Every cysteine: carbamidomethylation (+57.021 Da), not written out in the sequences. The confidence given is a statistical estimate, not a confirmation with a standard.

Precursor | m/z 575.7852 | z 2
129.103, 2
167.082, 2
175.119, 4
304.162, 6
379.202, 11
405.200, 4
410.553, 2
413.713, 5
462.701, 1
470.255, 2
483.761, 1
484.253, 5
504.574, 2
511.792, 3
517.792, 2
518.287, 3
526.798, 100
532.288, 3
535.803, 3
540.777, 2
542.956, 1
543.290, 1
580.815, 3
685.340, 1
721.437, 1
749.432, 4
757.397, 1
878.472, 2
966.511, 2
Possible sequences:
* LLS[Phospho]PAREER (very high)
Chemical formula: C45H80N15O18P | Monoisotopic mass: 1149.5543 Da | Precursor error: +1.3 ppm | Matched intensity: 76% | Cleavages seen: 4 of 8 | Precursor neutral mass: 1149.556 Da | Residues the ladder does not order: P4-E7
Peak labels: 175.119 = y1, 304.162 = y2, 379.202 = y6 2+, 413.713 = y7-H3PO4 2+, 462.701 = y7 2+, 470.255 = y8-H3PO4 2+, 526.798 = precursor-H3PO4 2+, 749.432 = b7-H3PO4, 757.397 = y6, 878.472 = b8-H3PO4

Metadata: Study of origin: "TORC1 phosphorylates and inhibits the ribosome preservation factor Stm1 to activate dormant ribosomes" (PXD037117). Species listed for the study: Saccharomyces cerevisiae and Homo sapiens. Sample details: extract: phosphopeptides (Fe(III)-IMAC enrichment). Mass spectrometer: Orbitrap Fusion Lumos.